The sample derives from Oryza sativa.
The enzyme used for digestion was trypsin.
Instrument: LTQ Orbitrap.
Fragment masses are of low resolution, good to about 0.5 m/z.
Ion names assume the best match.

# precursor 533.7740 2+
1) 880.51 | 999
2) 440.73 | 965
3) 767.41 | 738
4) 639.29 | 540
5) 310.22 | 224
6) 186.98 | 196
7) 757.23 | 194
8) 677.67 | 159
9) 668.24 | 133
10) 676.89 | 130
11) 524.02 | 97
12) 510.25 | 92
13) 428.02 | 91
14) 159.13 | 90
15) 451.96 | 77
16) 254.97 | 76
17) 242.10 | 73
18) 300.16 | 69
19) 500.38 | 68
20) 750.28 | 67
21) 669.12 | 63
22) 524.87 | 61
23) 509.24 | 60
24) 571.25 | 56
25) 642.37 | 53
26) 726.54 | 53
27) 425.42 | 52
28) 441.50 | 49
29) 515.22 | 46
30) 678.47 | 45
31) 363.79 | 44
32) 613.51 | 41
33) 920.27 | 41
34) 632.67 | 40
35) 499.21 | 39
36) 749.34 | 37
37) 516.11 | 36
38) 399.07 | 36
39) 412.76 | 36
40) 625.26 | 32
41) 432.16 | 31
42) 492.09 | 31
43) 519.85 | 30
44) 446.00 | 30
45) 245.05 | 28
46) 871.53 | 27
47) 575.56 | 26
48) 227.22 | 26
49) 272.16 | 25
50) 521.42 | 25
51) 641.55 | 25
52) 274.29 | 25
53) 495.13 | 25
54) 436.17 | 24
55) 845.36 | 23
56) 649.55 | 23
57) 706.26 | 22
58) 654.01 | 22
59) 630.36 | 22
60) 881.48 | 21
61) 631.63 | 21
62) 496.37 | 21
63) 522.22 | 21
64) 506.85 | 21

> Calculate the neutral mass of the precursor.
1065.533 Da, from (m/z − 1.00728) × 2.

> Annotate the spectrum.
m/z 310.22: y2
m/z 639.29: y5
m/z 767.41: y6
m/z 880.51: y7
m/z 440.73: y7^2
m/z 186.98: b2
m/z 300.16: b3
m/z 428.02: b4
m/z 642.37: b6
m/z 757.23: b7
m/z 749.34: y6-H2O
m/z 750.28: y6-NH3
m/z 509.24: b5-H2O
m/z 510.25: b5-NH3
m/z 625.26: b6-NH3
m/z 159.13: a2
m/z 272.16: a3
m/z 881.48: y7+i

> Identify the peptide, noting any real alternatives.
SVIQVDDYK, secure, 99%

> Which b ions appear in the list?
b2, b3, b4, b6 and b7.

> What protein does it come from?
Mitochondrial carnitine/acylcarnitine carrier, putative, expressed (LOC_Os10g42299, Q7XBY4), residues 255 to 263; the same sequence is also encoded elsewhere (other genes: 2).